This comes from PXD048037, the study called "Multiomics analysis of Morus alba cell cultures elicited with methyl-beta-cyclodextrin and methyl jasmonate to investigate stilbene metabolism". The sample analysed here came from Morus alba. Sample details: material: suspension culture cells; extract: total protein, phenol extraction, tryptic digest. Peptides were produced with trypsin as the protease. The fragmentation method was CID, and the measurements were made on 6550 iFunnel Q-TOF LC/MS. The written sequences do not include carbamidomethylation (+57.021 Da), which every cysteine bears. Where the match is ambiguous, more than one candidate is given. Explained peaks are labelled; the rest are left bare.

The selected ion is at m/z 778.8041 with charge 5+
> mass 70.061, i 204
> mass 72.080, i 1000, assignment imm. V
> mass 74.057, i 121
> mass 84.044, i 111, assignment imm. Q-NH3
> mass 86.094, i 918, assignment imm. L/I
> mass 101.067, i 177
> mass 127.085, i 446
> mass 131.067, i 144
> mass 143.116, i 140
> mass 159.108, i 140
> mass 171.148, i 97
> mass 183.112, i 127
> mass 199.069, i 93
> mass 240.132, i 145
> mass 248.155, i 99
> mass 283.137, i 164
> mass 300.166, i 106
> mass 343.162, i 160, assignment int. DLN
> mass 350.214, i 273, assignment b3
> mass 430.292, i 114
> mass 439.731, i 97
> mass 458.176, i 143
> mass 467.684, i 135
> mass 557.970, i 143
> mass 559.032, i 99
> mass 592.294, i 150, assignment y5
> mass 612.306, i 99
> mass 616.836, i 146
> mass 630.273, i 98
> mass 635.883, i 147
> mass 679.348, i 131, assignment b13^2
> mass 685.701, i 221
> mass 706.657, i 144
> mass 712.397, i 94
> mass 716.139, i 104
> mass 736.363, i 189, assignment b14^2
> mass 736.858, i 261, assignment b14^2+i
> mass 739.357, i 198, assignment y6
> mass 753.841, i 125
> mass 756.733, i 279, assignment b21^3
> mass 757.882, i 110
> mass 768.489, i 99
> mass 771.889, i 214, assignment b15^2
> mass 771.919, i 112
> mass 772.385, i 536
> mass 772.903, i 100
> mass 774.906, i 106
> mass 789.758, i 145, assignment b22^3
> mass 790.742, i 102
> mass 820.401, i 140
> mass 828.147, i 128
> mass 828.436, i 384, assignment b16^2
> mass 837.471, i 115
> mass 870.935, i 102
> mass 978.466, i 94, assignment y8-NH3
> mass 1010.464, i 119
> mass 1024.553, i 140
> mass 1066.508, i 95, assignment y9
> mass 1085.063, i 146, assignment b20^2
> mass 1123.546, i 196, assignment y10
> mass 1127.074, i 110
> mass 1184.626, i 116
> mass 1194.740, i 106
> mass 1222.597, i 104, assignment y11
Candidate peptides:
1. LVHGDLNDHGSLVNAIK[Carbamyl]QVDVVISTVGAQQFTDQTK (long shot, 35%)